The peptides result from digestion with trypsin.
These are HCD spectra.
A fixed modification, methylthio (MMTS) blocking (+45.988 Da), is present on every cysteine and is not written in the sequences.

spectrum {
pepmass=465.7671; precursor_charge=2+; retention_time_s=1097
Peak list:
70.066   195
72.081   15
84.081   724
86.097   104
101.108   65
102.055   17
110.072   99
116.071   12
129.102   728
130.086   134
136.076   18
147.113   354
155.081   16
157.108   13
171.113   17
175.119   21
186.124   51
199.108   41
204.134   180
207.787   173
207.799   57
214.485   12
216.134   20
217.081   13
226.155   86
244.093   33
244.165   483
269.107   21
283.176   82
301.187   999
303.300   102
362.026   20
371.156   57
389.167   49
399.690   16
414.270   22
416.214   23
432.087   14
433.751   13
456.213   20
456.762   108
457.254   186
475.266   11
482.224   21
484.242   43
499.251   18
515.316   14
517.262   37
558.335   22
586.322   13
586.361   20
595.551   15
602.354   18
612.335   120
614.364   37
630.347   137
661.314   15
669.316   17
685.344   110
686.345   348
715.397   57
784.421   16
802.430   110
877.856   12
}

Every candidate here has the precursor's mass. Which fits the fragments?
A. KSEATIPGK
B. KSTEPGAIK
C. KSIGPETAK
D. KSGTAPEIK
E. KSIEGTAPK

KSEATIPGK, labeled A. Matching b and y ions: 13 for A, 5 for B, 6 for C, 5 for D and 6 for E.

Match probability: 0.99
Peaks accounted for:
immonium P: 70.066
immonium K-NH3: 84.081
immonium L/I: 86.097
a1: 101.108
immonium E: 102.055
y1-H2O: 129.102
y1-NH3: 130.086
y1: 147.113
int(PG): 155.081
y2-H2O: 186.124
b2-NH3: 199.108
y2: 204.134
b2: 216.134
int(SE): 217.081
y3-H2O: 283.176
y3: 301.187
int(SEAT): 389.167
y4: 414.270
b4: 416.214
p-H2O^2+: 456.762
p-NH3^2+: 457.254
b5-H2O: 499.251
y5: 515.316
b5: 517.262
y6: 586.361
a6: 602.354
b6-H2O: 612.335
b6: 630.347
y7: 715.397
b8: 784.421
y8: 802.430